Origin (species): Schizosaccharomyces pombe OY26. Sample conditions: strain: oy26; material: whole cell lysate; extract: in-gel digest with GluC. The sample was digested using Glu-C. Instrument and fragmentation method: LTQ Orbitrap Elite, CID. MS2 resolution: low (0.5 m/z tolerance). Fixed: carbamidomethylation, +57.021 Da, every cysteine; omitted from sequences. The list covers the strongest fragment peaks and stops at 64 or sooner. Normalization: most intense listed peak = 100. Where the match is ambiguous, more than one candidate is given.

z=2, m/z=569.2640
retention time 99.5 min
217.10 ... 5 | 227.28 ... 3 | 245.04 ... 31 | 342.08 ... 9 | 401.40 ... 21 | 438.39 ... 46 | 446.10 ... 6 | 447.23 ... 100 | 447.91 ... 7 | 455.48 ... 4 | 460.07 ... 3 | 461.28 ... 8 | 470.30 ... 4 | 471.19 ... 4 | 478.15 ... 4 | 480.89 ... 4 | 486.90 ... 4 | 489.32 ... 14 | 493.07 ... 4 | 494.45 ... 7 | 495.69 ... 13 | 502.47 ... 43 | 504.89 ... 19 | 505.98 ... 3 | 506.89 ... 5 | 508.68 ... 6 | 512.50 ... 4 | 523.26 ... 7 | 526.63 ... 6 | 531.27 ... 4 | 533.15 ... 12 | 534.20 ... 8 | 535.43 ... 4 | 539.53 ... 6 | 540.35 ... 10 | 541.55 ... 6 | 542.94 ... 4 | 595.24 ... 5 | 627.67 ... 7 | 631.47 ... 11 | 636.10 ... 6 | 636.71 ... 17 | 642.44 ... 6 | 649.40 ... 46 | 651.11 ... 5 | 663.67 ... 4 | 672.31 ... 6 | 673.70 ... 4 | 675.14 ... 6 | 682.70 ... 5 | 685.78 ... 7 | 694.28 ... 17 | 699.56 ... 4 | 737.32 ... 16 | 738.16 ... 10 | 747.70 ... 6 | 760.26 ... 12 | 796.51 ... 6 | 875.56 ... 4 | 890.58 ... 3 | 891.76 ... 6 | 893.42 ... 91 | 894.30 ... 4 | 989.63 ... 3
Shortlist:
1) (ac)-SDPFFTRPE (confident, 99%)
Mods: acetylation on the N-terminus
Formula: C52H72N12O17
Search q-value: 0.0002
Source protein: Uncharacterized WD repeat-containing protein C2E1P5.05 (SPAC2E1P5.05, Q9P7C0)
Protein positions: 2-10
Species: Schizosaccharomyces pombe
Measured neutral mass: 1136.513 Da
Residues the ladder does not order: R7-E9
Fragment assignments: y7++ or b7++ at 447.23; y7+ at 893.42; y7-H2O++ or b7-H2O++ at 438.39; y5+ at 649.40; y4+ at 502.47; y2+ or b2+ at 245.04; y3+ at 401.40; y8++ at 504.89; b6+ at 737.32; b4+ at 489.32; b8++ or y8-H2O++ at 495.69; y5-H2O+ at 631.47; b3+ at 342.08; a4+ at 461.28; y6+ at 796.51; a2+ at 217.10; y7+ 13C at 894.30; b4-H2O+ at 471.19